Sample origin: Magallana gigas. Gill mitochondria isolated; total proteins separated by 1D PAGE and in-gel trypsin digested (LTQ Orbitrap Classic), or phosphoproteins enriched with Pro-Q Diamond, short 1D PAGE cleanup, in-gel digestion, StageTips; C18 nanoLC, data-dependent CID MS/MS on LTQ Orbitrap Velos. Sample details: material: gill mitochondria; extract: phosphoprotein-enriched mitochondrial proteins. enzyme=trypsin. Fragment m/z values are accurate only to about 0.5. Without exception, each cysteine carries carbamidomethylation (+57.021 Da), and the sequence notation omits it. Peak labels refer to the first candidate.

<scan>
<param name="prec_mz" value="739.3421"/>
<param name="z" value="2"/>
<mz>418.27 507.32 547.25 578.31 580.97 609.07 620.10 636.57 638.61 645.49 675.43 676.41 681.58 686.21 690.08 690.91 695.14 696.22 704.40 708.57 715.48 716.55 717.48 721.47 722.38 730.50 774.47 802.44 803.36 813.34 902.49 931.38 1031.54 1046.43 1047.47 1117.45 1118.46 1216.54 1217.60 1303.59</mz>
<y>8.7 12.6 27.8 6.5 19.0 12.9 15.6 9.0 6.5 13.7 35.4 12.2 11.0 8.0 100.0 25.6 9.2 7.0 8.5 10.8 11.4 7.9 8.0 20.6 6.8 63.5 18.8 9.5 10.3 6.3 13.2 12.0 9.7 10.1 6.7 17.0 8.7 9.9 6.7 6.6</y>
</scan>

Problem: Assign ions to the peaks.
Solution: 418.27 = y3 +QDR, 547.25 = y4 +E, 675.43 = y5 +K, 774.47 = y6 +V, 902.49 = y7 +Q, 1031.54 = y8 +E, 580.97 = y9++ +E, 645.49 = y10++ +E, 704.40 = b6, 803.36 = b7 +V, 931.38 = b8 +K, 1303.59 = b11 +EQD, 507.32 = y8-H2O++, 686.21 = b6-H2O, 730.50 = parent-H2O++, 676.41 = y5 isotope

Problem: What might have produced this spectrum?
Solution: STEEEQVKEQDR
Confidence: very high
Other contenders: none